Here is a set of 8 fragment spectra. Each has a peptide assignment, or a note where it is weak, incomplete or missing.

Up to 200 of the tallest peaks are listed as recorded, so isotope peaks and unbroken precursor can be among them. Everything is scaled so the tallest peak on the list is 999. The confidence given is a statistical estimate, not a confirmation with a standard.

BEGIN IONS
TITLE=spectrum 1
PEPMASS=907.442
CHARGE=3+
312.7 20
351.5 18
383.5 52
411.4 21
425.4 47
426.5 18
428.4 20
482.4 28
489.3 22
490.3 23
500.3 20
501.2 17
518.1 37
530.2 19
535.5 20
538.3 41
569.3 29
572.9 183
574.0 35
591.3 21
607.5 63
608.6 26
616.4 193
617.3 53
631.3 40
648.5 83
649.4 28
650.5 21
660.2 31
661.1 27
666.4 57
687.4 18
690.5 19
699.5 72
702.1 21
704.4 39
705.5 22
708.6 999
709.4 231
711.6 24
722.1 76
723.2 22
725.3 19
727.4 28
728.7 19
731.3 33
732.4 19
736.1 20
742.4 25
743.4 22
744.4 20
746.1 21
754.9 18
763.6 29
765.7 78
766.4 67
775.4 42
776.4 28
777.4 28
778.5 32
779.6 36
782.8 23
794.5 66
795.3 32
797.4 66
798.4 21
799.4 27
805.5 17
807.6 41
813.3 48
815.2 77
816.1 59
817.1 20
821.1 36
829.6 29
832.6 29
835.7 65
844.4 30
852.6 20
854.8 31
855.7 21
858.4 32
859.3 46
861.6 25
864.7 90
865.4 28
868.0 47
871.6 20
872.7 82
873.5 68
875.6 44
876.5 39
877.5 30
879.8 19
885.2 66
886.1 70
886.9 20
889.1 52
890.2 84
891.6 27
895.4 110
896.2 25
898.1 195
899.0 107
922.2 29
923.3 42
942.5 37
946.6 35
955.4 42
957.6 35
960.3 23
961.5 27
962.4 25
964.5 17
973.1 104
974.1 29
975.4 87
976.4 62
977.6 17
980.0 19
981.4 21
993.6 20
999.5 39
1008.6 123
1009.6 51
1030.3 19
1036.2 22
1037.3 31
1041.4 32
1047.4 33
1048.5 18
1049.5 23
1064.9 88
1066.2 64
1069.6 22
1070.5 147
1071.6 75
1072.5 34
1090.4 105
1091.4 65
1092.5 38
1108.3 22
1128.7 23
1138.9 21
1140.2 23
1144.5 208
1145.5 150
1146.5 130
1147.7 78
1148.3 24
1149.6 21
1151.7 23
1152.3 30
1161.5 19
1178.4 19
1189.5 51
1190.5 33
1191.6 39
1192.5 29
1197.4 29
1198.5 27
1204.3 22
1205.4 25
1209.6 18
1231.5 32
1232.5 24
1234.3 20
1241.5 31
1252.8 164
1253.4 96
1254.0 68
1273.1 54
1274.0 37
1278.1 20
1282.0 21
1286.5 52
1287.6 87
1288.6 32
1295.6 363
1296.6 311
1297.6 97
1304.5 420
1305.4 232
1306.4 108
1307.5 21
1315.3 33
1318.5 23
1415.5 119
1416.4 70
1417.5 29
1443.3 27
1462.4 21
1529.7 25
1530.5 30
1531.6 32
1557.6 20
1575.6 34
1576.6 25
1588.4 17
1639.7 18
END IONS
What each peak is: 797.4 y6, 960.3 y7, 1047.4 y8, 1144.5 y9, 1231.5 y10, 616.4 y10^2, 1318.5 y11, 1415.5 y12, 708.6 y12^2, 1530.5 y13, 872.7 y15^2, 973.1 y17^2, 1008.6 y18^2, 1064.9 y19^2, 1252.8 y22^2, 775.4 b7, 975.4 b9, 1090.4 b10, 1189.5 b11, 1304.5 b12, 1575.6 b15, 572.9 y9^2 or b5-H2O, 776.4 b7 iso1, 798.4 y6 iso1, 976.4 b9 iso1, 1048.5 y8 iso1, 1145.5 y9 iso1, 1190.5 b11 iso1, 1232.5 y10 iso1, 1305.4 b12 iso1, 1416.4 y12 iso1, 1531.6 y13 iso1, 1576.6 b15 iso1
Top candidate: KSPDYIATVDVDPSSPSYMQIIHR with an M+1 precursor
ID confidence: 90%
Could also be: none close
PTMs: none

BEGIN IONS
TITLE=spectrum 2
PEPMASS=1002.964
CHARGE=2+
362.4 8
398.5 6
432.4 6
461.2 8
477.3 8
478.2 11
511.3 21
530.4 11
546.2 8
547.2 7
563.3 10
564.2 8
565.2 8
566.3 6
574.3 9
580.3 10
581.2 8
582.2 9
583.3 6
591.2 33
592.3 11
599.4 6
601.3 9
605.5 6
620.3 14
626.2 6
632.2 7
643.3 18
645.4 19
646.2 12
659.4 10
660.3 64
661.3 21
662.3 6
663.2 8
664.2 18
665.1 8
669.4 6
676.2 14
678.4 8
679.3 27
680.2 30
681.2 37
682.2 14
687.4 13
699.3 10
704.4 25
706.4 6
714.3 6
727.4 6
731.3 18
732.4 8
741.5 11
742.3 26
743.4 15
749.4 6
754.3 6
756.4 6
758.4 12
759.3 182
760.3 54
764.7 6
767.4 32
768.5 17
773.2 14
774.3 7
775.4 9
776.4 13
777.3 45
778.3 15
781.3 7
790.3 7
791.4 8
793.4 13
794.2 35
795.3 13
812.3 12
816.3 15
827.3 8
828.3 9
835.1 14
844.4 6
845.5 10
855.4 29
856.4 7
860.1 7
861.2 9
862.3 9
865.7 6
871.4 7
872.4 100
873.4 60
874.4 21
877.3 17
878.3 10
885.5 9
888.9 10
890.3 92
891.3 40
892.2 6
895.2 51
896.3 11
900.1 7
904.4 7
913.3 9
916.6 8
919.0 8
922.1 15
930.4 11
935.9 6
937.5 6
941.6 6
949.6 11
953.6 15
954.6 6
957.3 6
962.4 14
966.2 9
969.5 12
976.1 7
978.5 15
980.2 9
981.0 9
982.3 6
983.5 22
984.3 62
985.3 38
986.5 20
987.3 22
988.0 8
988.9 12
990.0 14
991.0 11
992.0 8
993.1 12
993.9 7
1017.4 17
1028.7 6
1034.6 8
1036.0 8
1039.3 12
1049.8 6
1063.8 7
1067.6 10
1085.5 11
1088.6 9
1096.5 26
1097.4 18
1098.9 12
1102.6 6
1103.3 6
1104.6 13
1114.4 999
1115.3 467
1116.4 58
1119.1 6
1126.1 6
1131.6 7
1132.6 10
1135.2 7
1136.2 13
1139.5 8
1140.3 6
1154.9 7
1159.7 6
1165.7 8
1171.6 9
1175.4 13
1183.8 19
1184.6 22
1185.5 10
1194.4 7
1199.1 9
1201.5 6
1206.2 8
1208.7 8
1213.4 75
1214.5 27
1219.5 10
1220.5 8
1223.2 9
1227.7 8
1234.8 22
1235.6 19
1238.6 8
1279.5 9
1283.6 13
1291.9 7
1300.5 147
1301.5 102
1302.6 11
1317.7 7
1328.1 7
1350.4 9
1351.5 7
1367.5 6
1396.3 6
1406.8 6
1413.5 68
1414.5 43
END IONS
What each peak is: 767.4 y6, 1114.4 y9, 1213.4 y10, 1300.5 y11, 1413.5 y12, 591.2 b5, 890.3 b8, 987.3 b9, 872.4 b8-H2O, 592.3 b5 iso1, 768.5 y6 iso1, 891.3 b8 iso1, 1115.3 y9 iso1, 1214.5 y10 iso1, 1301.5 y11 iso1, 1414.5 y12 iso1
Top candidate: INDC[Methylthio]VISVPSYFTNTER with an M+1 precursor
ID confidence: 99%
Could also be: none close
PTMs: methylthio (MMTS) blocking on C4

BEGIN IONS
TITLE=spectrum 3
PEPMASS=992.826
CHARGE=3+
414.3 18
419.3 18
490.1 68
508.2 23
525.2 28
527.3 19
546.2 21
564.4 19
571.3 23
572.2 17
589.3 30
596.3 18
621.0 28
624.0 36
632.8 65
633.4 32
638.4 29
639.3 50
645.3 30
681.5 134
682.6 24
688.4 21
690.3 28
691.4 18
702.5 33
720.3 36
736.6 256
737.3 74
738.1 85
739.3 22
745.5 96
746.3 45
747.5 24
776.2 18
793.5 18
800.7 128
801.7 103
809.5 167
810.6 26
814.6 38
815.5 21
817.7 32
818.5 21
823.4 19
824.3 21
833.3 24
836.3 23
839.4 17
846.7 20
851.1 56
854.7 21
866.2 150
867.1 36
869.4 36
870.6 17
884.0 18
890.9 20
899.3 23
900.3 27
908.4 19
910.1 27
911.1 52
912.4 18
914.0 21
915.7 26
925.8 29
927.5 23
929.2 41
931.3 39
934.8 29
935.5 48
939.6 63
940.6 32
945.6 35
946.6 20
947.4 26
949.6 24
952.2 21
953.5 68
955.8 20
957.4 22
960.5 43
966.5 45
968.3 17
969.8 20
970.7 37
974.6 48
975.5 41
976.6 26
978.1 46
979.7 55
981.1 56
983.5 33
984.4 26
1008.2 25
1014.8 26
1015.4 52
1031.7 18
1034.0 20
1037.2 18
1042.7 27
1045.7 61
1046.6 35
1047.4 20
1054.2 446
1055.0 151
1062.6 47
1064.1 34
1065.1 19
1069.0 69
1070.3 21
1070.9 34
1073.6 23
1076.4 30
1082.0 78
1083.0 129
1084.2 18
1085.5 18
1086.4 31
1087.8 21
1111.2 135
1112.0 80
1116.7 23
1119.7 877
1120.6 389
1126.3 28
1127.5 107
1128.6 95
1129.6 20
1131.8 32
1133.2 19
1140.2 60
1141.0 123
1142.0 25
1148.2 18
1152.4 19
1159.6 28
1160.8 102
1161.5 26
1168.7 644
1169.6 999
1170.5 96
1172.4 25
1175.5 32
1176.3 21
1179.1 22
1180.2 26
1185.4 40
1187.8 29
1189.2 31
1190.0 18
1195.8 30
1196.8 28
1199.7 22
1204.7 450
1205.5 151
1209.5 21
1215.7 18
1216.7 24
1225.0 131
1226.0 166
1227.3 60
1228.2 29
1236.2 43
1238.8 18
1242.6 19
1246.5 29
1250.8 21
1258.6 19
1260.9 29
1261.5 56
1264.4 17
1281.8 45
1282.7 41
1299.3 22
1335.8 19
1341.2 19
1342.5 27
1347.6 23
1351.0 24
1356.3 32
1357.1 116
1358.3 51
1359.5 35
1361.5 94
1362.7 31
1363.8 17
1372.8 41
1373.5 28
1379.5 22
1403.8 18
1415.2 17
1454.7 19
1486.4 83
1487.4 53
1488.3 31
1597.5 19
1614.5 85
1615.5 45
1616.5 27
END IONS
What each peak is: 818.5 y8, 1127.5 y11, 1361.5 y13, 681.5 y13^2, 745.5 y14^2, 809.5 y15^2, 866.2 y16^2, 1054.2 y19^2, 1119.7 y20^2, 1169.6 y21^2, 1204.7 y22^2, 639.3 b6, 738.1 b7, 869.4 b8, 1486.4 b13, 1614.5 b14, 736.6 y14-H2O^2, 739.3 b7 iso1, 1128.6 y11 iso1, 1362.7 y13 iso1, 1487.4 b13 iso1, 1615.5 b14 iso1
Top candidate: MSSC[Methylthio]LAVMDNFLQQPHPVLASTVIAEK with an M+1 precursor
ID confidence: 80%
Could also be: MSSC[Methylthio]LAVMDN[Deamidated]FLQQPHPVLASTVIAEK, probability 20%

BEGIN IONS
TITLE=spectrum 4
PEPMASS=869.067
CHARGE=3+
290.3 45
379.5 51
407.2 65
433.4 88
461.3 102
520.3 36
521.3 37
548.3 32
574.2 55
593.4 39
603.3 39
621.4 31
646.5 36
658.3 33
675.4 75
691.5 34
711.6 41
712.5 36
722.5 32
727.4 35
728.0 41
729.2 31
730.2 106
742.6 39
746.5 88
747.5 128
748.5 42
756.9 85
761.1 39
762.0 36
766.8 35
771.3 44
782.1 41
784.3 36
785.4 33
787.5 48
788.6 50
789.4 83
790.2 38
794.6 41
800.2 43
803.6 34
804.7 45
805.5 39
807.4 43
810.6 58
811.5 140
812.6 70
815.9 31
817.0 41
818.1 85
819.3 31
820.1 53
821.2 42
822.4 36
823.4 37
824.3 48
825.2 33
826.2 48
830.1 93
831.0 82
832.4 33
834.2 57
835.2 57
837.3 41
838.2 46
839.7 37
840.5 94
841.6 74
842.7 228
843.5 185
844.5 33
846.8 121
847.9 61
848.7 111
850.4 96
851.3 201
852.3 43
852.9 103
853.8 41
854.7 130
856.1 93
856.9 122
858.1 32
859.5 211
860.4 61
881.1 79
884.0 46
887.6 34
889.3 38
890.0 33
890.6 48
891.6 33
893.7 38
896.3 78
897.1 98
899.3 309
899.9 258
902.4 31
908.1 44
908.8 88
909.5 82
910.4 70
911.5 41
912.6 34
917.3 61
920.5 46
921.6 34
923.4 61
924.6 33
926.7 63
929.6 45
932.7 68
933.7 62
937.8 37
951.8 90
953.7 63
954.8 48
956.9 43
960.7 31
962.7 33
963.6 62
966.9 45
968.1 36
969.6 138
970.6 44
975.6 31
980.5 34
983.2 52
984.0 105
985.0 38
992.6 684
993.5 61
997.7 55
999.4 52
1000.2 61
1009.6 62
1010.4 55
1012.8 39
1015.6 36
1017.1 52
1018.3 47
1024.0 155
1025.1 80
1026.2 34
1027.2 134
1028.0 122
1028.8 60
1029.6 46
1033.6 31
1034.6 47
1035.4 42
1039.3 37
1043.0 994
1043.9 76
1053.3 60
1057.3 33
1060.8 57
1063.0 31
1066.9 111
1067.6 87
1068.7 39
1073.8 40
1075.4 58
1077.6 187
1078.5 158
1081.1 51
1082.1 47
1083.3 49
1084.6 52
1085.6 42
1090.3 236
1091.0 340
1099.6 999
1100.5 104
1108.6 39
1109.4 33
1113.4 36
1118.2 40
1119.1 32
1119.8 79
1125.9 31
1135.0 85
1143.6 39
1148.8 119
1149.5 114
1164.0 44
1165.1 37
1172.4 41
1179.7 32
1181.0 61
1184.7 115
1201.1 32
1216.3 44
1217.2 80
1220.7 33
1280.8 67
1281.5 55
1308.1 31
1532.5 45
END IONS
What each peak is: 842.7 y14^2, 899.3 y15^2, 992.6 y16^2, 1043.0 y17^2, 1099.6 y18^2, 1184.7 y20^2, 407.2 b4, 520.3 b5, 807.4 b7, 920.5 b8, 789.4 b7-H2O, 790.2 b7-H2O iso1, 921.6 b8 iso1
Top candidate: C[Methylthio]SAVLTWLDTNSLAEKEEYEEK with an M+1 precursor
ID confidence: 98%
Could also be: none close
PTMs: methylthio (MMTS) blocking on C1

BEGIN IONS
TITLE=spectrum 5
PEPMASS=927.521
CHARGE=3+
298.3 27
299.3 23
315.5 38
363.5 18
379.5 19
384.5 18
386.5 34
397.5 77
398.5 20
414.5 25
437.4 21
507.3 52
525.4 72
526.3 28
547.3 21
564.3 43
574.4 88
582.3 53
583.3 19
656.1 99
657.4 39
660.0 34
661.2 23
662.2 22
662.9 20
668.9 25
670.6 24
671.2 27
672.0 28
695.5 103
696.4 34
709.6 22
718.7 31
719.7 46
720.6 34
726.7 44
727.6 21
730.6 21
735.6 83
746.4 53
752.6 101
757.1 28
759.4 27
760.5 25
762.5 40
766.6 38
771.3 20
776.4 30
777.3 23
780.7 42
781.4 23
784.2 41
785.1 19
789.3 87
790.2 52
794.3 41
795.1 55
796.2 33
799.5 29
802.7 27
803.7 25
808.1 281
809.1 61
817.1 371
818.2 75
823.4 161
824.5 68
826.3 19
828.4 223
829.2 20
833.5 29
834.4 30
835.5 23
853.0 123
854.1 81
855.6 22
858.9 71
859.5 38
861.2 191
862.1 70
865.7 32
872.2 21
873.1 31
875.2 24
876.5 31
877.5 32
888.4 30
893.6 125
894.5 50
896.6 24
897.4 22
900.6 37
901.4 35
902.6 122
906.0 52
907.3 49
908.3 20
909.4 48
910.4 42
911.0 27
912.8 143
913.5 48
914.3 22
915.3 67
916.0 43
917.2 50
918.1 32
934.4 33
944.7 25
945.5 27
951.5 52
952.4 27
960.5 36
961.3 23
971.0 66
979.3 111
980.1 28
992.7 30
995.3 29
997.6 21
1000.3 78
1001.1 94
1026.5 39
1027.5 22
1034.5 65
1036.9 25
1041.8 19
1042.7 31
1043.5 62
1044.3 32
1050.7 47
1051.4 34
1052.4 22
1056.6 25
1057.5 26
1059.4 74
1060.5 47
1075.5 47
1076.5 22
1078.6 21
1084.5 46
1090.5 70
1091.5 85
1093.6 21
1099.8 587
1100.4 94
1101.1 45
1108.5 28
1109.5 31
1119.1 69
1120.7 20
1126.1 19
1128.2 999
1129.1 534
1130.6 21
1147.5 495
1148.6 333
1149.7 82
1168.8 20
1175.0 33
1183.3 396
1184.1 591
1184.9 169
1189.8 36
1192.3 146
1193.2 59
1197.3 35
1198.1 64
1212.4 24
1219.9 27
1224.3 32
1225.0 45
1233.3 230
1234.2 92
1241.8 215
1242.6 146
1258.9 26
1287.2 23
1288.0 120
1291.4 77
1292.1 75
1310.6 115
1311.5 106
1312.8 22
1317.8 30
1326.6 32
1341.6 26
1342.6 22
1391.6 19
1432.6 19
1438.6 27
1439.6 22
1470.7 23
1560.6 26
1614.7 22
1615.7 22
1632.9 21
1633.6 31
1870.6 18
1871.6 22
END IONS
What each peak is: 695.5 y7, 823.4 y9, 951.5 y10, 1147.5 y12, 574.4 y12^2, 1310.6 y13, 656.1 y13^2, 853.0 y16^2, 902.6 y17^2, 1099.8 y21^2, 1128.2 y22^2, 752.6 y22^3, 1192.3 y23^2, 1241.8 y24^2, 828.4 y24^3, 861.2 y25^3, 582.3 b6, 877.5 b9, 1075.5 b11, 1341.6 b13, 735.6 b14^2, 1632.9 b15, 817.1 b15^2, 979.3 b18^2, 1091.5 b21^2, 1233.3 b24^2, 789.3 y23-H2O^3 or y23-NH3^3, 893.6 y26^3 or y17-H2O^2, 583.3 b6 iso1, 696.4 y7 iso1, 824.5 y9 iso1, 952.4 y10 iso1, 1076.5 b11 iso1, 1148.6 y12 iso1, 1311.5 y13 iso1, 1342.6 b13 iso1
Top candidate: TPVVQGPTPVVHEKYPVQGAPIVAPAK with an M+1 precursor
ID confidence: 99%
Could also be: none close
PTMs: none

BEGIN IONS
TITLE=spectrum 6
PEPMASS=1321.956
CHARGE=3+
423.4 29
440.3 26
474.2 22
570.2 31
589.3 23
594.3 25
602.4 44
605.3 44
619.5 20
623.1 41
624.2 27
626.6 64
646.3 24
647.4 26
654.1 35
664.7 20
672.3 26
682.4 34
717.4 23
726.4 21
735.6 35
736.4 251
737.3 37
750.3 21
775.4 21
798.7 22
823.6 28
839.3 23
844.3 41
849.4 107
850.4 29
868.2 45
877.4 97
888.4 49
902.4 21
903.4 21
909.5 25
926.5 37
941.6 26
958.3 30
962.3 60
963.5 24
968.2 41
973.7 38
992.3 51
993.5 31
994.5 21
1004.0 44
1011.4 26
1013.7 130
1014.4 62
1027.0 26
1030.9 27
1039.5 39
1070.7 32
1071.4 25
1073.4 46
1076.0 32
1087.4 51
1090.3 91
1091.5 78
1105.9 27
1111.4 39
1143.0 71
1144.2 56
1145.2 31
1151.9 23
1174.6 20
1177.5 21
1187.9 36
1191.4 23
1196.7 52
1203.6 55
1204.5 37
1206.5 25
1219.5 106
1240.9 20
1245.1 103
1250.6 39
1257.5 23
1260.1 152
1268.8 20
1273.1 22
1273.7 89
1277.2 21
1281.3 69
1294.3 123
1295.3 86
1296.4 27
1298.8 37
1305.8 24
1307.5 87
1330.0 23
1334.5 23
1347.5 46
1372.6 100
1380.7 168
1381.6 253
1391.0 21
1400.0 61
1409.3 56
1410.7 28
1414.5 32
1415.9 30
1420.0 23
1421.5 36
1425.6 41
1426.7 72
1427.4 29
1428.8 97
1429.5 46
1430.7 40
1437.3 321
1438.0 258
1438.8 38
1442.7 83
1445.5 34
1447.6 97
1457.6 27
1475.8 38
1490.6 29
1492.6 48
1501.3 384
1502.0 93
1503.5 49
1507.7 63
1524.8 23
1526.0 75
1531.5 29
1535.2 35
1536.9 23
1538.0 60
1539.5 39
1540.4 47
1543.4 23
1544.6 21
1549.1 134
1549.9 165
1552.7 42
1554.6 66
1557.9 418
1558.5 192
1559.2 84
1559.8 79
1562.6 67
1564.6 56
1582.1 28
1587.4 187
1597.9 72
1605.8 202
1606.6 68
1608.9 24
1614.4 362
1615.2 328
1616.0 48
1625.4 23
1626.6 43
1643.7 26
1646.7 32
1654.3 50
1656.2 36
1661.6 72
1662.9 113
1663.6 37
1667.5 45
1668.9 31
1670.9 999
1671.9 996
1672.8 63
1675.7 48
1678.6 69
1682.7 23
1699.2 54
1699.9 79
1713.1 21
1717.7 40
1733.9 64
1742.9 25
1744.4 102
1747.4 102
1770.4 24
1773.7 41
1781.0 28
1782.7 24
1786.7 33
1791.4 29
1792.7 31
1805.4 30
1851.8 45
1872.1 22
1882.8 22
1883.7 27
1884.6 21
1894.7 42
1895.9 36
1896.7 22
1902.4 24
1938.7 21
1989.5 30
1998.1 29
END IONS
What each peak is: 736.4 y7, 849.4 y8, 1090.3 y10, 1203.6 y11, 1372.6 y24^2, 877.4 b7, 1219.5 b10, 1447.6 b12, 1562.6 b13, 1013.7 b17^2, 1380.7 b23^2, 1437.3 b24^2, 1501.3 b25^2, 1557.9 b26^2, 1614.4 b27^2, 1670.9 b28^2, 737.3 y7 iso1, 850.4 y8 iso1, 1091.5 y10 iso1, 1204.5 y11 iso1
Top candidate: KEVDEIYDNLDLDDKGYFETDEIIQLLLGSSEDE with an M+1 precursor
ID confidence: 90%
Could also be: none close
PTMs: none

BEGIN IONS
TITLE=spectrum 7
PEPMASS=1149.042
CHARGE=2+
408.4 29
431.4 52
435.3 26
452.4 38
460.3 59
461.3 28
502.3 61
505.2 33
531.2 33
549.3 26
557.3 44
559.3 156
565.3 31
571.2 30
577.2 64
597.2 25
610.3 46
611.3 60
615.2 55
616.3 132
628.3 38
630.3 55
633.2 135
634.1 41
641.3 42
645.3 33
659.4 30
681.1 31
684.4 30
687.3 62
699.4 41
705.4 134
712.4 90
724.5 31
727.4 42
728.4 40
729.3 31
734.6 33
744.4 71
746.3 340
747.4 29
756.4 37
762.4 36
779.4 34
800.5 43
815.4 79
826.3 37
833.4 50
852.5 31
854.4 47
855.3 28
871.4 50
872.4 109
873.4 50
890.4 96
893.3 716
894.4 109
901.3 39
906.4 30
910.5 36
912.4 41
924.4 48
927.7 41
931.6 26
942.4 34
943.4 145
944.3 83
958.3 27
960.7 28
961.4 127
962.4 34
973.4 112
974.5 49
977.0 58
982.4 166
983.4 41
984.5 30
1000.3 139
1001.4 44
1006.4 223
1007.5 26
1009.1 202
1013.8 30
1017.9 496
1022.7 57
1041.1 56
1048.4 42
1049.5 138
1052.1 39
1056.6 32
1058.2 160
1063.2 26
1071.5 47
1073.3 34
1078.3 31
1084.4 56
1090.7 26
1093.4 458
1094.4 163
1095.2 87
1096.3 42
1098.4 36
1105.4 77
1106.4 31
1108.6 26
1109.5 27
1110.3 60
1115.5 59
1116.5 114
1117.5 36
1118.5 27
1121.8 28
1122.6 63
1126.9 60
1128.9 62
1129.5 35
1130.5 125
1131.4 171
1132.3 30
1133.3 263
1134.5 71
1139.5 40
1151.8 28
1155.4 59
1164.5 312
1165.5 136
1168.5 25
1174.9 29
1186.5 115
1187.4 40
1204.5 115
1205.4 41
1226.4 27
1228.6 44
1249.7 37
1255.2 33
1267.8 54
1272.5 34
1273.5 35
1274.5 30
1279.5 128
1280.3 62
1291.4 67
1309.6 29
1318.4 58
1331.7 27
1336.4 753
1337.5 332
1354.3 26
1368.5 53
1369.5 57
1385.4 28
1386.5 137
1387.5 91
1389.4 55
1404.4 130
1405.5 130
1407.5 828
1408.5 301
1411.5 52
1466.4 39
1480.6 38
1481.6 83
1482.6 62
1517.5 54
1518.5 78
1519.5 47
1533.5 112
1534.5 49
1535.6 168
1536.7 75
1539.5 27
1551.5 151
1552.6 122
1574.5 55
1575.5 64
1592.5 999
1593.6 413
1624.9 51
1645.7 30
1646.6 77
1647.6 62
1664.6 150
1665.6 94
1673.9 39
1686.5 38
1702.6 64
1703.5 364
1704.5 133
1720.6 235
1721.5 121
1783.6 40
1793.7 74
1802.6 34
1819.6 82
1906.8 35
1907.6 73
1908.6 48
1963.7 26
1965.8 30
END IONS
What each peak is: 633.2 y5, 746.3 y6, 893.3 y7, 1006.4 y8, 1093.4 y9, 1164.5 y10, 1279.5 y11, 1336.4 y12, 1407.5 y13, 1535.6 y14, 1592.5 y15, 1720.6 y16, 1819.6 y17, 1906.8 y18, 1963.7 y19, 982.4 y19^2, 1017.9 y20^2, 890.4 b9, 961.4 b10, 1133.3 b12, 1204.5 b13, 1291.4 b14, 1404.4 b15, 1551.5 b16, 1664.6 b17, 1318.4 y12-H2O, 1389.4 y13-H2O, 1517.5 y14-H2O, 1518.5 y14-NH3, 1575.5 y15-NH3, 1702.6 y16-H2O, 1802.6 y17-NH3, 973.4 y19-H2O^2, 872.4 b9-H2O, 1000.3 b11-H2O, 1186.5 b13-H2O, 1386.5 b15-H2O, 1533.5 b16-H2O, 634.1 y5 iso1, 747.4 y6 iso1, 894.4 y7 iso1, 962.4 b10 iso1, 1007.5 y8 iso1, 1094.4 y9 iso1, 1134.5 b12 iso1, 1165.5 y10 iso1, 1205.4 b13 iso1, 1280.3 y11 iso1, 1337.5 y12 iso1, 1405.5 b15 iso1, 1408.5 y13 iso1, 1519.5 y14-NH3 iso1, 1536.7 y14 iso1, 1552.6 b16 iso1, 1593.6 y15 iso1, 1665.6 b17 iso1, 1721.5 y16 iso1
Top candidate: YVAGSVQGQAGDASLFIQN[Deamidated]HAY
ID confidence: 55%
Could also be: YVAGSVQGQAGDASLFIQ[Deamidated]NHAY, probability 40%

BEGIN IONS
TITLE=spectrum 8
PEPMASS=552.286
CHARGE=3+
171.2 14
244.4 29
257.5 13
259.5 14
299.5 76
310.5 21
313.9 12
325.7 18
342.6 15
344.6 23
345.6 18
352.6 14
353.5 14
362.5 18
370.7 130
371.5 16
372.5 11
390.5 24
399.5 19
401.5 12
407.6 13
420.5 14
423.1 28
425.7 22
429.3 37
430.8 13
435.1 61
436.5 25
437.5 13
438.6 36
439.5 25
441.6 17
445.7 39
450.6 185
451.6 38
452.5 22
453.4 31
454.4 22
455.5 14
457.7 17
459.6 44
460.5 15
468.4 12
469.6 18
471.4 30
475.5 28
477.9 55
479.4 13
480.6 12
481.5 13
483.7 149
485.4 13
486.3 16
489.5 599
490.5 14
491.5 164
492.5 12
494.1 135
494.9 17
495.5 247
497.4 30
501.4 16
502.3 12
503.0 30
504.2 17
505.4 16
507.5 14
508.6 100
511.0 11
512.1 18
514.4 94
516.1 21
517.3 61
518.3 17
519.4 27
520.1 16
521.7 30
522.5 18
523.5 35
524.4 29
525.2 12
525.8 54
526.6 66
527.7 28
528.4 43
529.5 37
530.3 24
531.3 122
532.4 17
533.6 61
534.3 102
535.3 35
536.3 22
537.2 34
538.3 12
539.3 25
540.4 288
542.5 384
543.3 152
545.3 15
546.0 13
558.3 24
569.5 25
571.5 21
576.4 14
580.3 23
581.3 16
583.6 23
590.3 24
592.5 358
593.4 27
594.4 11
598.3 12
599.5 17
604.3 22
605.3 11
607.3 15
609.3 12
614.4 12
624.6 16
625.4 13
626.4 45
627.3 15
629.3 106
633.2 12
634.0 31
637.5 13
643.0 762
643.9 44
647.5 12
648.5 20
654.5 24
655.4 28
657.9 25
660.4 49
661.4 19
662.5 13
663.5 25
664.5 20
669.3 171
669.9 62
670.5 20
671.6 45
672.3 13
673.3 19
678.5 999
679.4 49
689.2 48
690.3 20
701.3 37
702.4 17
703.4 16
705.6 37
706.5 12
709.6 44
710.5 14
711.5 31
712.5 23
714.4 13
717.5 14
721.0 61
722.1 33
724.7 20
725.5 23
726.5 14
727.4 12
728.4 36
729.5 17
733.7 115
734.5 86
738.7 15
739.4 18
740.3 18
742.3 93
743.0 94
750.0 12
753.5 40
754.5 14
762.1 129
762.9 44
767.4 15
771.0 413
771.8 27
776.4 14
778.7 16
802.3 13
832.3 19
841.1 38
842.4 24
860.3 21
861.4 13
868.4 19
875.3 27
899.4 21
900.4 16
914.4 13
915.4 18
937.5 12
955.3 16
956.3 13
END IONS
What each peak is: 489.5 y4, 626.4 y5, 491.5 y8^2, 592.5 y10^2, 643.0 y11^2, 678.5 y12^2, 742.3 y13^2, 495.5 y13^3, 771.0 y14^2, 514.4 y14^3, 558.3 b6, 762.1 y14-H2O^2, 733.7 y13-H2O^2 or y13-NH3^2, 490.5 y4 iso1, 627.3 y5 iso1
Top candidate: LGQATSDIELHVQSR with an M+1 precursor
ID confidence: 99%
Could also be: none close
PTMs: none

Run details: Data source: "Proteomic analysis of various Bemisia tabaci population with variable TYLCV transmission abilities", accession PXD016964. Taxonomy: Bemisia tabaci. Conditions of this sample: material: whole adult insects; medium: cotton seedlings. Proteolysis was carried out with trypsin. The instrument in this experiment was LTQ Orbitrap Velos. Fragments were measured at unit resolution, so match them within 0.5 m/z.